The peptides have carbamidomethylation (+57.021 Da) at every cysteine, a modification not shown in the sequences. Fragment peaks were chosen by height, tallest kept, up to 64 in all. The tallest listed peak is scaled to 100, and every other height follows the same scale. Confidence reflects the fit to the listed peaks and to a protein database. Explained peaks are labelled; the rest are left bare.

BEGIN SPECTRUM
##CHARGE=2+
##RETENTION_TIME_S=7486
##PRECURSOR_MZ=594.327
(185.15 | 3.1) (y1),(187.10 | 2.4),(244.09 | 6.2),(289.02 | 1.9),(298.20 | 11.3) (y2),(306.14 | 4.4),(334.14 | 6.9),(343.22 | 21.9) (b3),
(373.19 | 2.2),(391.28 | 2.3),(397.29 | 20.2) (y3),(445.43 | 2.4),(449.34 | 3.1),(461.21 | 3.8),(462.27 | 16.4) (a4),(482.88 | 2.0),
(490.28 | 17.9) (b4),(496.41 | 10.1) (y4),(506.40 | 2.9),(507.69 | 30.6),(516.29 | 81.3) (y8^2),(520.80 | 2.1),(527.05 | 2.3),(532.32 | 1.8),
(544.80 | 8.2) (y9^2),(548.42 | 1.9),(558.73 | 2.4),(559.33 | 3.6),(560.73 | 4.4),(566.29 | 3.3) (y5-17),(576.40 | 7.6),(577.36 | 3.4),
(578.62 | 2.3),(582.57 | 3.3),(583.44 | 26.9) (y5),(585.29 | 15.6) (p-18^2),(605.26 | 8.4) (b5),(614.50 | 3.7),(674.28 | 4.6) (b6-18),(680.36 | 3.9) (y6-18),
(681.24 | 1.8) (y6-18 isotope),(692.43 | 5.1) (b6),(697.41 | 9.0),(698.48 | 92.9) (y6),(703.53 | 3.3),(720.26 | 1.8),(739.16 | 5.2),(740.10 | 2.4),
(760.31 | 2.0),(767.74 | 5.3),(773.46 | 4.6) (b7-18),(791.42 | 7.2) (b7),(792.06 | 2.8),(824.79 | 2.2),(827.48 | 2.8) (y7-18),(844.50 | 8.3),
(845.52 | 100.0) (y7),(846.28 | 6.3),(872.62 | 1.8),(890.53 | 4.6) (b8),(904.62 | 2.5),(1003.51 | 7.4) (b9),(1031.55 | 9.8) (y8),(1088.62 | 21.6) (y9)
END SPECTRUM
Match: VGWFDSVVLR[Label:13C(6)15N(4)]
P(correct): 0.99
Elemental formula: C50[13C]6H84N10[15N]4O14
Explained intensity: 76%
Cleavages seen: 9 of 9
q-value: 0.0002
Residues the ladder does not order: none

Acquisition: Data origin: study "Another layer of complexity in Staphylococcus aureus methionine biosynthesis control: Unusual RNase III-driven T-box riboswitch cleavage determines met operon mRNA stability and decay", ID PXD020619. The sample originates from Staphylococcus aureus subsp. aureus str. Newman. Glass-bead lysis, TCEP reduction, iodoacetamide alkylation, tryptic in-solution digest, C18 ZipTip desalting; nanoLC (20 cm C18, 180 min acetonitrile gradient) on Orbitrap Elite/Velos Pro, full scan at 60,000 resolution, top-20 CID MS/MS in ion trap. Cleavage enzyme: trypsin. Note that fragmentation was by CID. The fragment scans are low resolution (about ±0.5 m/z).